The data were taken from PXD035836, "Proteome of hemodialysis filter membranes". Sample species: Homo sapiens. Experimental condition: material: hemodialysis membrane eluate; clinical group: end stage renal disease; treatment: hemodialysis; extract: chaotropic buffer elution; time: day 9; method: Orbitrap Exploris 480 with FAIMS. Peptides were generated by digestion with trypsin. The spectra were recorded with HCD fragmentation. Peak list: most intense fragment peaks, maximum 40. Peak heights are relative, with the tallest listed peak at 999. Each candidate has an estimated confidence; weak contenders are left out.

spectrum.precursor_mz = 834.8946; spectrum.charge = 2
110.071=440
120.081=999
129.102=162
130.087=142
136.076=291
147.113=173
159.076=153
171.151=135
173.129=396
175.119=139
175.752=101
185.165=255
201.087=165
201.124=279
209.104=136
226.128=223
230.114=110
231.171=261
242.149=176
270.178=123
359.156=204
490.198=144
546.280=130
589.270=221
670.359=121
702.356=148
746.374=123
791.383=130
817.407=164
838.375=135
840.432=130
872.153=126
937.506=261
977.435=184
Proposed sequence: SAAEMVLSDDNFASIV (90%)
Precursor mass error: +2.0 ppm; Explained intensity: 32%; Cleavages seen: 7 of 15; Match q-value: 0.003; Protein: Sarcoplasmic/endoplasmic reticulum calcium ATPase 3 (ATP2A3, Q93084); Residues: 729-744; Species: Homo sapiens; Precursor neutral mass: 1667.775 Da; Cleavage: one end was not made by the enzyme
Explained peaks: [(231.171, "y2"), (159.076, "b2"), (230.114, "b3"), (359.156, "b4"), (490.198, "b5"), (589.270, "b6"), (702.356, "b7"), (120.081, "imm. F")]